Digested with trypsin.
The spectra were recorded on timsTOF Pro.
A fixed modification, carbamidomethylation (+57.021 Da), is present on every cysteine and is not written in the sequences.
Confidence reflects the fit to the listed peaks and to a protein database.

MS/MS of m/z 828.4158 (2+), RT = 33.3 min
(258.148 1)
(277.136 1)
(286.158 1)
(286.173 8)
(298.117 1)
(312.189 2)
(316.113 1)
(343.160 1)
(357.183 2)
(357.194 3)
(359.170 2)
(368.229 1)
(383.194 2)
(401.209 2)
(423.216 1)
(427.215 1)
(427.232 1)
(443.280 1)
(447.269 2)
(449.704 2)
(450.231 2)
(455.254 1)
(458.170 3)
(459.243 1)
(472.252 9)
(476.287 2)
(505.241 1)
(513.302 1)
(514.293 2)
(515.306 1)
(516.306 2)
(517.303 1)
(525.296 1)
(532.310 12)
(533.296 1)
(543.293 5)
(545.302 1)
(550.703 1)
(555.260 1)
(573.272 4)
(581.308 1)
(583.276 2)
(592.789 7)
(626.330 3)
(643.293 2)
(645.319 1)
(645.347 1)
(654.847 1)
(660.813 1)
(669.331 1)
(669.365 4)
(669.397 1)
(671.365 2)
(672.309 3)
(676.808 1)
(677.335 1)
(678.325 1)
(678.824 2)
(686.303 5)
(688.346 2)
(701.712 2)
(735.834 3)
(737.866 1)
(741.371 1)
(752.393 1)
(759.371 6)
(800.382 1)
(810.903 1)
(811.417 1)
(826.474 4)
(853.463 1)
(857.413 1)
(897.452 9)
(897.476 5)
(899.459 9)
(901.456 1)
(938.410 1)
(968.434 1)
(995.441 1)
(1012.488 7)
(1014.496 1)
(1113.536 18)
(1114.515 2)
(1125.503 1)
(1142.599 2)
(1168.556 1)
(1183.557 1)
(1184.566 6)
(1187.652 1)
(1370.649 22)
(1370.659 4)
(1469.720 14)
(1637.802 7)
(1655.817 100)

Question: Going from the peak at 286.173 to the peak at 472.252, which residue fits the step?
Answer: The gap comes to 186.079. The residue that fits is tryptophan (W), residue mass 186.079.

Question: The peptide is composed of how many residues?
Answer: Residues: 15.

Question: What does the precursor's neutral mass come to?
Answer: (m/z − 1.00728) × 2 = 1654.817 Da.

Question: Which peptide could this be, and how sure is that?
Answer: SVVWATDPMHGNTLK [0.99]

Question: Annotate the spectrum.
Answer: y5+ = 532.31 | y6+ = 669.37 | y8+ = 897.45 | y9+ = 1012.49 | y10+ = 1113.54 | y11+ = 1184.57 | y11++ = 592.79 | y12+ = 1370.65 | y13+ = 1469.72 | b3+ = 286.17 | b4+ = 472.25 | b5+ = 543.29 | b7+ = 759.37 | y5-H2O+ = 514.29 | b6-H2O+ = 626.33 | b7-H2O+ = 741.37 | precursor+ = 1655.82 | int. VWA = 357.19 | int. WAT = 359.17

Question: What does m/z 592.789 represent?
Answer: The identity of the m/z 592.789 peak is y11++: the last 11 residues (ATDPMHGNTLK), charge 2+.